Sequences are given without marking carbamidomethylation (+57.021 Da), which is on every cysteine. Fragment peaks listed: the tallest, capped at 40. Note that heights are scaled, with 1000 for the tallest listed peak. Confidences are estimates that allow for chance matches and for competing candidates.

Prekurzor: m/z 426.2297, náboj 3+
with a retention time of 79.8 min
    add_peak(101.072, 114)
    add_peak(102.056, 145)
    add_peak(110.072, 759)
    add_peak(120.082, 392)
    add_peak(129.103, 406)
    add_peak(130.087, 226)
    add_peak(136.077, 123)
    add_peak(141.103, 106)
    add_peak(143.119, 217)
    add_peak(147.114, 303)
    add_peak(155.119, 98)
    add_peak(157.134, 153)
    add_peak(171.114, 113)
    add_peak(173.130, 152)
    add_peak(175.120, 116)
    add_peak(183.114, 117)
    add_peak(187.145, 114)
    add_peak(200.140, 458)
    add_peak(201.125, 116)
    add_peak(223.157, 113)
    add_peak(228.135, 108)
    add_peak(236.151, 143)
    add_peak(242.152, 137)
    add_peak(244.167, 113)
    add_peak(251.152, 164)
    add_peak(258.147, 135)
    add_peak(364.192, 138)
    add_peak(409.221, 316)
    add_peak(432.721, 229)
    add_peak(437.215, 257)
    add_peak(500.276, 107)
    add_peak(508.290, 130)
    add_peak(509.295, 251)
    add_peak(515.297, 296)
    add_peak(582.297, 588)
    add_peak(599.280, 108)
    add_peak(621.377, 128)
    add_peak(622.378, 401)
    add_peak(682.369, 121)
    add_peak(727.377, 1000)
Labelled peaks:
147.11  y1 +K
244.17  y2 +P
515.30  y4 +DR
727.38  y6 +PD
364.19  y6²⁺
432.72  y7²⁺ +H
582.30  y10²⁺ +GEL
171.11  b2 +IG
129.10  y1-H2O
130.09  y1-NH3
143.12  a2
223.16  internal LH-CO
251.15  internal LH
437.22  internal GELH
102.06  imm E
110.07  imm H
Call: IGELHPDDRPK (high, 99%)
Chemical formula: C55H89N17O18; Backbone bonds with an ion: 7 of 10; Organism: Homo sapiens; Precursor neutral mass: 1275.667 Da

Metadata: The sample derives from Homo sapiens. Sample conditions: method: Q Exactive, LC-MS/MS. Fragmentation by HCD.